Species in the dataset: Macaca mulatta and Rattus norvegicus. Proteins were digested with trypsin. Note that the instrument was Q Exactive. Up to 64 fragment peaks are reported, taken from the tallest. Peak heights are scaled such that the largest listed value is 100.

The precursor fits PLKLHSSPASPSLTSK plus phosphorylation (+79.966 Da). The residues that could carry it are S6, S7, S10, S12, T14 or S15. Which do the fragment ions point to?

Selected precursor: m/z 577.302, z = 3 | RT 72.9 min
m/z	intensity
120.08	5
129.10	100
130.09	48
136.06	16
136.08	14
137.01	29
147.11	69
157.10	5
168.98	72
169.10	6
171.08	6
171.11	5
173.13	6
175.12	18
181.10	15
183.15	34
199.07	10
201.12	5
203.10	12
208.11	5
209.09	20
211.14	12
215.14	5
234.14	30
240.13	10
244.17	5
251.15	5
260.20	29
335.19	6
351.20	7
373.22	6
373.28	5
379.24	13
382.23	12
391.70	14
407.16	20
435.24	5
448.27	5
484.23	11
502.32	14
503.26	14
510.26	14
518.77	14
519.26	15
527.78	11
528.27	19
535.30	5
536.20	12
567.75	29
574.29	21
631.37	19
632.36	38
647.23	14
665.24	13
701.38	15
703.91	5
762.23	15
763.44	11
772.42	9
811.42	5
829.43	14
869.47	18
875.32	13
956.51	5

The site turns out to be S10: PLKLHSSPAS[Phospho]PSLTSK. The site that agrees with y5 at 535.30 and y6 at 632.36 is S10 and not S12. A fit to b7++ at 382.23, y9++ at 484.23 and b7 at 763.44 is obtained with S10 and not with S7. Take b7++ at 382.23, y9++ at 484.23 and b7 at 763.44: this evidence fits S10 and not S6.

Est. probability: 99%
Ions assigned:
y1-H2O	129.10
y1-NH3	130.09
y1	147.11
a2	183.15
b2	211.14
y2	234.14
y3	335.19
b7-H2O++	373.22
b7++	382.23
y9-H3PO4++	435.24
y4	448.27
y9++	484.23
y5	535.30
y6	632.36
y7-H3PO4	701.38
b7	763.44
y8-H3PO4	772.42
y9-H3PO4	869.47
y10-H3PO4	956.51